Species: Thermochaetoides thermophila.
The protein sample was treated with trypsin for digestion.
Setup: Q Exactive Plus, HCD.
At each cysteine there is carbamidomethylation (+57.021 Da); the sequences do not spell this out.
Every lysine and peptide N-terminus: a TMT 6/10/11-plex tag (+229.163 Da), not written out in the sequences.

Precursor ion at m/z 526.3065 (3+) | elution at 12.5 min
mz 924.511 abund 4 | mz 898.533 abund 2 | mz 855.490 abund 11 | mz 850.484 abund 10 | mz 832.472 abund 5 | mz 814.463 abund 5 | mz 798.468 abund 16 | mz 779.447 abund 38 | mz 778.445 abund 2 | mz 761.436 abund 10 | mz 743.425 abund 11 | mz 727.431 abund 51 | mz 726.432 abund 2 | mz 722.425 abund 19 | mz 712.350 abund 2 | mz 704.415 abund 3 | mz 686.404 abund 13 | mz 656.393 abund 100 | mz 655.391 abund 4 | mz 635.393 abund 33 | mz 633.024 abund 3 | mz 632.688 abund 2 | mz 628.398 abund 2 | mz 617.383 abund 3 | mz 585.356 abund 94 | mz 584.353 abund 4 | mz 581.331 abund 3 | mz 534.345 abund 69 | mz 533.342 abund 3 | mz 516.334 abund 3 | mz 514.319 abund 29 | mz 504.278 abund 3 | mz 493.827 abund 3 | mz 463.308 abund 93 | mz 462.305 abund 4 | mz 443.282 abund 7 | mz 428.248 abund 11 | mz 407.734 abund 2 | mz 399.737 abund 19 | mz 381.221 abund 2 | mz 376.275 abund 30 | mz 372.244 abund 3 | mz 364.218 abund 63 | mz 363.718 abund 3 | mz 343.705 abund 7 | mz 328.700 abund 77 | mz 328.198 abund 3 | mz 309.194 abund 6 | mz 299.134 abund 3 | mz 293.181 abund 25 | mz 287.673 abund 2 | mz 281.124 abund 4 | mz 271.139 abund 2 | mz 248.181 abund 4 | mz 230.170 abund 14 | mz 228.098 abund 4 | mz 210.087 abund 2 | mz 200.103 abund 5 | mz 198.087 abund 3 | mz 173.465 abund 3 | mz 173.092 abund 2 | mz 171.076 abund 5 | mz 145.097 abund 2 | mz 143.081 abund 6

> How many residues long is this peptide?
Its length is 14 residues.

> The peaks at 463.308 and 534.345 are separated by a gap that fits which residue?
Difference 71.037, in line with alanine (A) (residue mass 71.037).

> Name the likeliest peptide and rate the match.
* AAAAAAAAGSTASK (99%)

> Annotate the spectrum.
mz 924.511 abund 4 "b10-H2O" | mz 898.533 abund 2 "?" | mz 855.490 abund 11 "b9" | mz 850.484 abund 10 "y7" | mz 832.472 abund 5 "y7-H2O" | mz 814.463 abund 5 "?" | mz 798.468 abund 16 "b8" | mz 779.447 abund 38 "y6" | mz 778.445 abund 2 "?" | mz 761.436 abund 10 "y6-H2O" | mz 743.425 abund 11 "?" | mz 727.431 abund 51 "b7" | mz 726.432 abund 2 "?" | mz 722.425 abund 19 "y5" | mz 712.350 abund 2 "?" | mz 704.415 abund 3 "y5-H2O" | mz 686.404 abund 13 "?" | mz 656.393 abund 100 "b6" | mz 655.391 abund 4 "?" | mz 635.393 abund 33 "y4" | mz 633.024 abund 3 "?" | mz 632.688 abund 2 "?" | mz 628.398 abund 2 "a6" | mz 617.383 abund 3 "y4-H2O" | mz 585.356 abund 94 "b5" | mz 584.353 abund 4 "?" | mz 581.331 abund 3 "?" | mz 534.345 abund 69 "y3" | mz 533.342 abund 3 "?" | mz 516.334 abund 3 "y3-H2O" | mz 514.319 abund 29 "b4" | mz 504.278 abund 3 "?" | mz 493.827 abund 3 "?" | mz 463.308 abund 93 "y2" | mz 462.305 abund 4 "?" | mz 443.282 abund 7 "b3" | mz 428.248 abund 11 "?" | mz 407.734 abund 2 "?" | mz 399.737 abund 19 "?" | mz 381.221 abund 2 "y6-H2O 2+" | mz 376.275 abund 30 "y1" | mz 372.244 abund 3 "b2" | mz 364.218 abund 63 "?" | mz 363.718 abund 3 "?" | mz 343.705 abund 7 "?" | mz 328.700 abund 77 "?" | mz 328.198 abund 3 "?" | mz 309.194 abund 6 "y4-H2O 2+" | mz 299.134 abund 3 "?" | mz 293.181 abund 25 "?" | mz 287.673 abund 2 "?" | mz 281.124 abund 4 "?" | mz 271.139 abund 2 "int. AAAG" | mz 248.181 abund 4 "?" | mz 230.170 abund 14 "intact tag" | mz 228.098 abund 4 "?" | mz 210.087 abund 2 "?" | mz 200.103 abund 5 "int. AAG" | mz 198.087 abund 3 "?" | mz 173.465 abund 3 "?" | mz 173.092 abund 2 "int. TA" | mz 171.076 abund 5 "?" | mz 145.097 abund 2 "int. TA-CO" | mz 143.081 abund 6 "int. AA"